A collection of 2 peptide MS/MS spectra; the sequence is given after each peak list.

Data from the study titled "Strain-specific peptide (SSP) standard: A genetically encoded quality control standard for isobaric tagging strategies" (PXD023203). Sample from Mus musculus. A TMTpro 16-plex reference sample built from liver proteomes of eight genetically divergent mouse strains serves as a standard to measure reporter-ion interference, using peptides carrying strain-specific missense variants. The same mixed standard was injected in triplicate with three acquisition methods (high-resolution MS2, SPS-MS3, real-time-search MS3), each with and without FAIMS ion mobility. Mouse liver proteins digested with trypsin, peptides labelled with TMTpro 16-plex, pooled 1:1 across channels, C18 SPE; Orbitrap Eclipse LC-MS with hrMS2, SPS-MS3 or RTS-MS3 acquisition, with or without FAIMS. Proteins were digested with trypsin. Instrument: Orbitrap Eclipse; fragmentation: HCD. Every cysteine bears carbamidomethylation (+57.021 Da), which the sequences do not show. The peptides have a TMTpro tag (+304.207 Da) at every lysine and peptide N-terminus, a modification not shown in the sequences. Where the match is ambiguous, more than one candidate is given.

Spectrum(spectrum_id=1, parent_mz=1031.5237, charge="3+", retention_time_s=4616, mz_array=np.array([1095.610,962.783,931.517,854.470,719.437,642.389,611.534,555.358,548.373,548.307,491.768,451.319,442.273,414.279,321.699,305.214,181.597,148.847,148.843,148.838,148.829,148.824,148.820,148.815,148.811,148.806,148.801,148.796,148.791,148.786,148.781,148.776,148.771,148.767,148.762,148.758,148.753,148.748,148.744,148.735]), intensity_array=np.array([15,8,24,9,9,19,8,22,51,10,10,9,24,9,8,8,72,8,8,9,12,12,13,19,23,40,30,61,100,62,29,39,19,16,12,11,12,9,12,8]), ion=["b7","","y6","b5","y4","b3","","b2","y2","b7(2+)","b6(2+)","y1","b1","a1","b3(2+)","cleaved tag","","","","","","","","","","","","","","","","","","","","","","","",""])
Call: HISPDQLPVEYGGTM[Oxidation]TDPDGNPK (0.90)
Molecular formula: C122[13C]14H212N30[15N]4O45S; Backbone bonds with an ion: 10 of 22

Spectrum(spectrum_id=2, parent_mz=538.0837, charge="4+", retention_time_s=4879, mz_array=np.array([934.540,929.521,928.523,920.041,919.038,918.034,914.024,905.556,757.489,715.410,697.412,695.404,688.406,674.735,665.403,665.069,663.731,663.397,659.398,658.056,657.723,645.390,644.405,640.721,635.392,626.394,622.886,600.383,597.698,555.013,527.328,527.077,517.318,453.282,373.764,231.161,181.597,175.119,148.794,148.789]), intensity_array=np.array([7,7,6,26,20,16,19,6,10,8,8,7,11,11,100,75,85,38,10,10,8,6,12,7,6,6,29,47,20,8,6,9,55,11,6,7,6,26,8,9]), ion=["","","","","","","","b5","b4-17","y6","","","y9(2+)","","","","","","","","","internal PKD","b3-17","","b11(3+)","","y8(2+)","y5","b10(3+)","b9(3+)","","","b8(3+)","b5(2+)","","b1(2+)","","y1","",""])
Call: RVTIMPKDIQLAR (0.99)
Molecular formula: C83[13C]14H171N23[15N]4O24S; Backbone bonds with an ion: 9 of 12